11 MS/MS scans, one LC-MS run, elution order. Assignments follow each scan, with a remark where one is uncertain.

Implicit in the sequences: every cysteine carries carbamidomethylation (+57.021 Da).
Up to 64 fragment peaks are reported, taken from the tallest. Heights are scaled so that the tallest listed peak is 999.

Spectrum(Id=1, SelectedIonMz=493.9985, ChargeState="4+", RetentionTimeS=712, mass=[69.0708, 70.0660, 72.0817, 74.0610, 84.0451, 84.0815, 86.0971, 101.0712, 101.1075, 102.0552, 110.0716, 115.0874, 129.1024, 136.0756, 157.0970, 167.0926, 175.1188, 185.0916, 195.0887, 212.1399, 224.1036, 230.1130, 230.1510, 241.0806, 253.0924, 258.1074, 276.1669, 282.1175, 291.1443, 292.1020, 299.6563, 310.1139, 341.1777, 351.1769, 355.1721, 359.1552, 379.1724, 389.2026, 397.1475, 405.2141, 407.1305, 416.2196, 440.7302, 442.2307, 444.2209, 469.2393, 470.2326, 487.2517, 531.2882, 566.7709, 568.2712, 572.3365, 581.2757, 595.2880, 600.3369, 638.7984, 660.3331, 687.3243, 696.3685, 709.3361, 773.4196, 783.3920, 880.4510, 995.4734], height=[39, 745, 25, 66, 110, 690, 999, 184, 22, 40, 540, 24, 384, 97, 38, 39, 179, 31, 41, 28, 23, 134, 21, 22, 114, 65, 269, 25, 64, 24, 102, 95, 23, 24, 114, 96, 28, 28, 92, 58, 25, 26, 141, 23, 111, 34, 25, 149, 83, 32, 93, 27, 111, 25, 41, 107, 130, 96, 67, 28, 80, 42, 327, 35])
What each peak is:
  175.1188 y1
  276.1669 y2
  405.2141 y3
  568.2712 y4
  696.3685 y5
  783.3920 y6
  880.4510 y7
  440.7302 y7^2+
  995.4734 y8
  566.7709 y9^2+
  595.2880 y10^2+
  638.7984 y11^2+
  687.3243 y12^2+
  230.1510 b2
  487.2517 b4
  600.3369 b5
  469.2393 b13^3+
  212.1399 b2-H2O
  341.1777 b3-NH3
  101.1075 a1
  572.3365 a5
  157.0970 internal-PS-CO
  167.0926 internal-GH-CO
  185.0916 internal-PS
  195.0887 internal-GH
  230.1130 internal-TQ
  253.0924 internal-HD
  258.1074 internal-QE
  282.1175 internal-SGH
  310.1139 internal-GHD
  359.1552 internal-TQE
  379.1724 internal-PSGH
  397.1475 internal-SGHD
  70.0660 imm P
  74.0610 imm T
  84.0451 imm E-H2O
  84.0815 imm K-NH3
  86.0971 imm L/I
  101.0712 imm Q
  102.0552 imm E
  110.0716 imm H
  136.0756 imm Y
Proposed sequence: KTQEIPSGHDPSKYETR
Assignment confidence: high
Could also be: none
Monoisotopic mass: 1971.9650 Da
Share of listed intensity explained: 80%
Cleavages seen: 14 of 16
Measured neutral mass: 1971.965 Da
Likely interfering peptide: RSAEHQIEEVGAR (3+, m/z 494.59): b4 444.2209, y5 531.2882, b5 581.2757, y6 660.3331, b6 709.3361, y7 773.4196

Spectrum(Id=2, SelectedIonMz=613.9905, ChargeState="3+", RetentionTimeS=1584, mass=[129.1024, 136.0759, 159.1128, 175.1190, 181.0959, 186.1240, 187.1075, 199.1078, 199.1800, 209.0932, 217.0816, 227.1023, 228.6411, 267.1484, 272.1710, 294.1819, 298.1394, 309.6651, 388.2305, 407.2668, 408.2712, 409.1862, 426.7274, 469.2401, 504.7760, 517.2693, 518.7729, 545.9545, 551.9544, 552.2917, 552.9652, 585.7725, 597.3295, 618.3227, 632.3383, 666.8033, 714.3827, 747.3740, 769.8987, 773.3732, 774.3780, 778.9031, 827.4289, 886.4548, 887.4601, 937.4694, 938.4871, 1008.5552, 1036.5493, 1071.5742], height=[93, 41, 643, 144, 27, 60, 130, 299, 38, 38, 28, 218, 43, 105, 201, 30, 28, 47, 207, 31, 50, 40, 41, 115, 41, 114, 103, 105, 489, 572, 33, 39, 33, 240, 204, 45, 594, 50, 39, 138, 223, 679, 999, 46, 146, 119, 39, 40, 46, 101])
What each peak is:
  175.1190 y1
  388.2305 y4
  517.2693 y5
  618.3227 y6
  309.6651 y6^2+
  1071.5742 y11
  714.3827 y14^2+
  778.9031 y15^2+
  827.4289 y16^2+
  551.9544 y16^3+
  187.1075 b2
  769.8987 y15-H2O^2+
  159.1128 a2
  199.1078 internal-PE-CO
  209.0932 internal-PE-H2O
  227.1023 internal-PE
  298.1394 internal-PEA
  552.2917 y16^3+ iso1
Proposed sequence: SVPEAERPSLGVTEGGVR
Assignment confidence: fairly high
Could also be: none
Monoisotopic mass: 1838.9486 Da
Share of listed intensity explained: 70%
Cleavages seen: 8 of 17
Measured neutral mass: 1838.950 Da

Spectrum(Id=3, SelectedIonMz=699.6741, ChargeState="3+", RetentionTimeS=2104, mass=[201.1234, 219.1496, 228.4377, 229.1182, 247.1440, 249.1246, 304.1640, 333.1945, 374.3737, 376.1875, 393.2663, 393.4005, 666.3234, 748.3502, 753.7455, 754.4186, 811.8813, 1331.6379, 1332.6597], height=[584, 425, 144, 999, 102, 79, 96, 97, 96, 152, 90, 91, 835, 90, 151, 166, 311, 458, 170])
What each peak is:
  333.1945 y2
  1331.6379 y11
  666.3234 y11^2+
  811.8813 y14^2+
  229.1182 b2
  376.1875 b3
  201.1234 a2
  219.1496 internal-FV-CO
  247.1440 internal-FV
  304.1640 internal-FVG
Proposed sequence: VEFVGAYPSYDEAHKAWK
Assignment confidence: fairly high
Could also be: none
Monoisotopic mass: 2096.0003 Da
Share of listed intensity explained: 79%
Cleavages seen: 5 of 17
Measured neutral mass: 2096.000 Da

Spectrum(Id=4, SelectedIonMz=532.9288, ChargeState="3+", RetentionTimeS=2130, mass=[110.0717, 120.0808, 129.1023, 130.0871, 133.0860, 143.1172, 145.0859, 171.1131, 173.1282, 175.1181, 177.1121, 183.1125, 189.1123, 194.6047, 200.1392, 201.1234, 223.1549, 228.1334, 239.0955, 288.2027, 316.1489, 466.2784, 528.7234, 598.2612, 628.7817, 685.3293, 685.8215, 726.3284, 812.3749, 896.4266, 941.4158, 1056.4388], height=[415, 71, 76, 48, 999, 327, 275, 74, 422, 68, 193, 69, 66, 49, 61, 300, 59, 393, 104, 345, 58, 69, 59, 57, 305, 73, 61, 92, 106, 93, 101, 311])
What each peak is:
  466.2784 y3
  812.3749 y6
  941.4158 y7
  1056.4388 y8
  528.7234 y8^2+
  628.7817 y10^2+
  685.3293 y11^2+
  228.1334 b3
  129.1023 y1-H2O
  130.0871 y1-NH3
  200.1392 a3
  316.1489 internal-SLD
Proposed sequence: GGLLSLDEACDRYK
Assignment confidence: fairly high
Could also be: none
Monoisotopic mass: 1595.7614 Da
Share of listed intensity explained: 29%
Cleavages seen: 6 of 13
Measured neutral mass: 1595.765 Da

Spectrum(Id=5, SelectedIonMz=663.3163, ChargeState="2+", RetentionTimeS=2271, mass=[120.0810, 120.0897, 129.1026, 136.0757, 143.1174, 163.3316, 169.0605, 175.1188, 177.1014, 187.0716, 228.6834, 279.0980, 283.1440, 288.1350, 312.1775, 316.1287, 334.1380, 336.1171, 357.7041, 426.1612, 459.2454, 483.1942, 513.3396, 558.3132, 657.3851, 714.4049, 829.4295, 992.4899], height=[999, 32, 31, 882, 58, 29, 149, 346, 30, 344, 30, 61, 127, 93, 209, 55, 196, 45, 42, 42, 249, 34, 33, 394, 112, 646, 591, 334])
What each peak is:
  175.1188 y1
  312.1775 y2
  459.2454 y3
  558.3132 y4
  657.3851 y5
  714.4049 y6
  357.7041 y6^2+
  829.4295 y7
  992.4899 y8
  187.0716 b2
  334.1380 b3
  169.0605 b2-H2O
  316.1287 b3-H2O
  279.0980 internal-YD
  336.1171 internal-YDG
  120.0810 imm F
  136.0757 imm Y
Proposed sequence: EGFYDGVVFHR
Assignment confidence: high
Could also be: none
Monoisotopic mass: 1324.6200 Da
Share of listed intensity explained: 91%
Cleavages seen: 9 of 10
Measured neutral mass: 1324.618 Da

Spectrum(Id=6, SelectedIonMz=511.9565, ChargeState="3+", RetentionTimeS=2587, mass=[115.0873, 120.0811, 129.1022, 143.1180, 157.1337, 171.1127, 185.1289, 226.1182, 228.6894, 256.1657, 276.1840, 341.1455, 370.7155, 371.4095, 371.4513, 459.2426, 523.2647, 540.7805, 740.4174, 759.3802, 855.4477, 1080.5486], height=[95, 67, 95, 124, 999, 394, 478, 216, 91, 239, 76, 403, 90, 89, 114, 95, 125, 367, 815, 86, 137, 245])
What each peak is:
  459.2426 y3
  740.4174 y6
  370.7155 y6^2+
  855.4477 y7
  1080.5486 y9
  540.7805 y9^2+
  185.1289 b2
  256.1657 b3
  157.1337 a2
  143.1180 internal-AV-CO
  171.1127 internal-AV
  226.1182 internal-PQ
  341.1455 internal-PQD
  120.0811 imm F
Proposed sequence: AIAVVPQDPALFHR
Assignment confidence: fairly high
Could also be: none
Monoisotopic mass: 1532.8463 Da
Share of listed intensity explained: 86%
Cleavages seen: 6 of 13
Measured neutral mass: 1532.848 Da

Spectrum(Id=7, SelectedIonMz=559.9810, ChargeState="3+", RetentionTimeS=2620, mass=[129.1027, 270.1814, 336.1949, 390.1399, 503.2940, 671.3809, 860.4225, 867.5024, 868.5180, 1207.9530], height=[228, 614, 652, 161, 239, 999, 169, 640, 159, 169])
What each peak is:
  503.2940 y5
  671.3809 y7
  336.1949 y7^2+
  867.5024 y9
  270.1814 b3
  129.1027 a2
Proposed sequence: GVIVPGNSSPVPALSAGR
Assignment confidence: low
Could also be: none
Measured neutral mass: 1676.921 Da

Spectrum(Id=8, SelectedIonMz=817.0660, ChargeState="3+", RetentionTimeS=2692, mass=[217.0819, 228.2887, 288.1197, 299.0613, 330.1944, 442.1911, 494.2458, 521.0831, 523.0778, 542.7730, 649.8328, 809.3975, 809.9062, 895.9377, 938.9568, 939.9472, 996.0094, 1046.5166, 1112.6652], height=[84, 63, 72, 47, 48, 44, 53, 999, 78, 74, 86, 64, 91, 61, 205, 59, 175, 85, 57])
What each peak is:
  494.2458 y8^2+
  542.7730 y9^2+
  649.8328 y11^2+
  809.3975 y14^2+
  938.9568 y17^2+
  217.0819 b2
  288.1197 b3
  442.1911 b5-H2O
  809.9062 y14^2+ iso1
Proposed sequence: TDAATLSTAGFDLTPPTEAERER
Assignment confidence: fairly high
Could also be: none
Monoisotopic mass: 2448.1769 Da
Share of listed intensity explained: 32%
Cleavages seen: 7 of 22
Measured neutral mass: 2448.176 Da

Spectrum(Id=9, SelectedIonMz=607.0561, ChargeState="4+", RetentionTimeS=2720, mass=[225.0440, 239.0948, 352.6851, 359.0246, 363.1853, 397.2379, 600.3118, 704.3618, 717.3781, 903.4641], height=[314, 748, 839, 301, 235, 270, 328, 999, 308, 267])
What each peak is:
  363.1853 y3
  704.3618 y6
  352.6851 y6^2+
Proposed sequence: SVKDIKEQDVYMGDIPLMTDK
Assignment confidence: low
Could also be: none
Measured neutral mass: 2424.195 Da

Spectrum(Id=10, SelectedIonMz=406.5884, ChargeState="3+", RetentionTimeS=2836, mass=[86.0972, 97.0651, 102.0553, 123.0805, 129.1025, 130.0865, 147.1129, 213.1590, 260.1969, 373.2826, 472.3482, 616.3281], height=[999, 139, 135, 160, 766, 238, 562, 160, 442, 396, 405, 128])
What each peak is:
  147.1129 y1
  260.1969 y2
  373.2826 y3
  472.3482 y4
  129.1025 y1-H2O
  130.0865 y1-NH3
  213.1590 internal-VL
  86.0972 imm L/I
  102.0553 imm E
Proposed sequence: KFLEEVVLLK
Assignment confidence: fairly high
Could also be: none
Monoisotopic mass: 1216.7431 Da
Share of listed intensity explained: 91%
Cleavages seen: 4 of 9
Measured neutral mass: 1216.743 Da

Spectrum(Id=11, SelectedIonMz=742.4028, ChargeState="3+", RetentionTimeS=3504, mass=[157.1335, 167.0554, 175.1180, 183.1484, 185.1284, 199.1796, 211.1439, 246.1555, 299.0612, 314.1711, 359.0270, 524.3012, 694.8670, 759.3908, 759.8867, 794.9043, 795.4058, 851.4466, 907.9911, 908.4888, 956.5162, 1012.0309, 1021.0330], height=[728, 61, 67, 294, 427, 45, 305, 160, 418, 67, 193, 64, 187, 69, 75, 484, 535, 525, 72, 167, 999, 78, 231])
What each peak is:
  175.1180 y1
  246.1555 y2
  694.8670 y12^2+
  759.3908 y13^2+
  794.9043 y14^2+
  851.4466 y15^2+
  907.9911 y16^2+
  956.5162 y17^2+
  1021.0330 y18^2+
  185.1284 b2
  314.1711 b3
  524.3012 b5
  1012.0309 y18-H2O^2+
  157.1335 a2
  183.1484 internal-PL-CO
  211.1439 internal-PL
  759.8867 y13^2+ iso1
  795.4058 y14^2+ iso1
Proposed sequence: AIEPLIAEIRGPVSQEFEAR
Assignment confidence: fairly high
Could also be: none
Monoisotopic mass: 2224.1852 Da
Share of listed intensity explained: 86%
Cleavages seen: 9 of 19
Measured neutral mass: 2224.187 Da

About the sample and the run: Sample organism: Caulobacter vibrioides. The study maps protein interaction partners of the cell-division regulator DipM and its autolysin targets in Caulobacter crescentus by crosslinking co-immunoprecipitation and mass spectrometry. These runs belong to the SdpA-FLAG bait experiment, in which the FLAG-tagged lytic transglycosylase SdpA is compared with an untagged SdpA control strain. Recorded for this sample: strain: NA1000 derivative; material: cells; extract: anti-FLAG co-immunoprecipitation after formaldehyde crosslinking. Protease: trypsin. Instrument: Q Exactive Plus; fragmentation: HCD.